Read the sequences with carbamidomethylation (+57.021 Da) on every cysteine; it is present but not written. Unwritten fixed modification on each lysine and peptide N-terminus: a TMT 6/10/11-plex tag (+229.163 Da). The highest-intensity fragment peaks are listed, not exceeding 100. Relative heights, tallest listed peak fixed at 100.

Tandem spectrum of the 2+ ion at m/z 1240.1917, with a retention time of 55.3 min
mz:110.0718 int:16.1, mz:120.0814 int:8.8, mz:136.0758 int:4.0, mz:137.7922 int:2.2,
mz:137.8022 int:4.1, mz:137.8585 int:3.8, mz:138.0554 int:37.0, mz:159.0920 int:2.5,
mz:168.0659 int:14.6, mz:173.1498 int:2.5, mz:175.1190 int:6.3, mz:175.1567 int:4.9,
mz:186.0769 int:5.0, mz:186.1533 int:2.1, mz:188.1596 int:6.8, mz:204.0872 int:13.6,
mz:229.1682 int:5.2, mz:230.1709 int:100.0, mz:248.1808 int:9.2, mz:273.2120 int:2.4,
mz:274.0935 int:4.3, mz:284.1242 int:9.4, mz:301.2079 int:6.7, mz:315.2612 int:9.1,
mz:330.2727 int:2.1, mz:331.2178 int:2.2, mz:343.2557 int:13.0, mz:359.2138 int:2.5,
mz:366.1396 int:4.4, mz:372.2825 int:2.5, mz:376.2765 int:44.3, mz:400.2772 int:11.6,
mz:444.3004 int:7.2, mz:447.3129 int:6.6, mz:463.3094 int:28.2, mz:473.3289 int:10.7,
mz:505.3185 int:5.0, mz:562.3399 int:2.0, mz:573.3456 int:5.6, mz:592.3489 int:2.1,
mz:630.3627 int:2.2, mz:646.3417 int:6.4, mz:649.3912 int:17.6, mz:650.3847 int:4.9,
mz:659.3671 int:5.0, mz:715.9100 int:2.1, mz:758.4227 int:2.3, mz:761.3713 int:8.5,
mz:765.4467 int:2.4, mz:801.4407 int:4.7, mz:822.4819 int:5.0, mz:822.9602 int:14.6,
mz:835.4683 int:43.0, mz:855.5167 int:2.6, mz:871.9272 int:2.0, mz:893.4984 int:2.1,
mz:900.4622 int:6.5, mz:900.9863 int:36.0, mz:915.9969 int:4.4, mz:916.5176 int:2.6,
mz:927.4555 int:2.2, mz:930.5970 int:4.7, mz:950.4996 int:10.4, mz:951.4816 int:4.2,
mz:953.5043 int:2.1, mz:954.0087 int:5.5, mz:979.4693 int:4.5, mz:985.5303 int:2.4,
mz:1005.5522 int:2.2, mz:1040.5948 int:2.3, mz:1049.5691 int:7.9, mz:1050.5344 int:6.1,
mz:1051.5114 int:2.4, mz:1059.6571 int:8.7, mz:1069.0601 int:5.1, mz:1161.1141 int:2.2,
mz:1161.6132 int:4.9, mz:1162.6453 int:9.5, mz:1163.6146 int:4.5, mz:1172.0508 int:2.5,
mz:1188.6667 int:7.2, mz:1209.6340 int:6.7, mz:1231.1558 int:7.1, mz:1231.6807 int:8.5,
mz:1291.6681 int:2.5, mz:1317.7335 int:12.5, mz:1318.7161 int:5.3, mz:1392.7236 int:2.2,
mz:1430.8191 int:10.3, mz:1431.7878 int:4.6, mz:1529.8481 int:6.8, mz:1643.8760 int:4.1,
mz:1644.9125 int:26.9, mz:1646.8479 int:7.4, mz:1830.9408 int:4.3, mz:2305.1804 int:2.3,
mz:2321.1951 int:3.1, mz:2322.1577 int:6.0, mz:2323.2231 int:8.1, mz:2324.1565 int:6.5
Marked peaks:
m/z 376.2765: y_1
m/z 463.3094: y_2
m/z 649.3912: y_3
m/z 835.4683: y_4
m/z 950.4996: y_5
m/z 1049.5691: y_6
m/z 1162.6453: y_7
m/z 1291.6681: y_8
m/z 646.3417: y_8++
m/z 954.0087: y_11++
m/z 1069.0601: y_13++
m/z 343.2557: b_1
m/z 444.3004: b_2
m/z 573.3456: b_3
m/z 930.5970: b_4
m/z 1059.6571: b_5
m/z 1188.6667: b_6
m/z 1317.7335: b_7
m/z 659.3671: b_7++
m/z 1430.8191: b_8
m/z 715.9100: b_8++
m/z 765.4467: b_9++
m/z 1644.9125: b_10
m/z 822.9602: b_10++
m/z 915.9969: b_11++
m/z 315.2612: a_1
m/z 1231.6807: prec-NH3++
m/z 159.0920: immonium W
m/z 230.1709: cleaved tag
Interpretation: LTEKEEEIVDWWSK
Confidence: 99%
Modified residues: only the fixed ones
Formula: C106[13C]12H182N21[15N]3O33
Precursor error: +3.0 ppm
Explained intensity: 51%
Bond coverage: 13 of 13
Protein match: Myoferlin (MYOF, Q9NZM1)
Precursor neutral mass: 2478.369 Da
Order not fixed by the main ion series: none

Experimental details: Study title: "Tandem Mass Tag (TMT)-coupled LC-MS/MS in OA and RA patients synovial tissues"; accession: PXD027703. The sample was sourced from Homo sapiens. Sample details: run type: fraction series; material: synovial tissue; mixed groups: rheumatoid arthritis pools and osteoarthritis pools; extract: high pH reversed-phase peptide fraction. The digestion used trypsin. Peptides were fragmented with HCD and the spectra were recorded on Q Exactive.